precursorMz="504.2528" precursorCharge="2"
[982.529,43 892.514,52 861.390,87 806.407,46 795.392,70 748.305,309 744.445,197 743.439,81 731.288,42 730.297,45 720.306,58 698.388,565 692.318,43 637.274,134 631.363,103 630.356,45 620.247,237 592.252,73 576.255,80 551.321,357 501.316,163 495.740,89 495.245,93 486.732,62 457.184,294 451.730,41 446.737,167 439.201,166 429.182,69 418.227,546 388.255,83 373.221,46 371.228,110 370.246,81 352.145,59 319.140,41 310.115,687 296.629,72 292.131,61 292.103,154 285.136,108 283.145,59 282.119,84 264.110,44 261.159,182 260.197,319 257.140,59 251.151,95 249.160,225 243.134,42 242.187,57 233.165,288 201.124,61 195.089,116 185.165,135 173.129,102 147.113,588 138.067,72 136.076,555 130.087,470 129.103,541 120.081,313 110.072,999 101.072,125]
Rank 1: DGHFYQLK
Confidence: confident, 99%
Elemental formula: C47H66N12O13
Cleavages seen: 7 of 7
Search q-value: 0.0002
Protein's organism: Plasmodium falciparum
Observed mass: 1006.491 Da
Order taken from the database: none
Annotated peaks: imm Q = 101.072, imm H = 110.072, imm F = 120.081, y1-H2O = 129.103, y1-NH3 = 130.087, imm Y = 136.076, y1 = 147.113, internal GH = 195.089, y2-H2O = 242.187, internal HF-CO = 257.140, y2 = 260.197, a3 = 282.119, internal HF = 285.136, b3-H2O = 292.103, internal YQ = 292.131, b3 = 310.115, y3-H2O = 370.246, y3-NH3 = 371.228, y3 = 388.255, y6++ = 418.227, internal FYQ = 439.201, y7++ = 446.737, b4 = 457.184, prec-H2O++ = 495.245, prec-NH3++ = 495.740, y4 = 551.321, internal HFYQ = 576.255, a5 = 592.252, b5 = 620.247, y5 = 698.388, a6 = 720.306, b6-H2O = 730.297, b6 = 748.305, b7 = 861.390

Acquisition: Organism(s): Plasmodium falciparum 3D7. Recorded for this sample: strain: 3D7; material: gametocytes; extract: acid-extracted histones, in-gel digest. The proteins were cleaved with trypsin. Data acquired on Q Exactive Plus.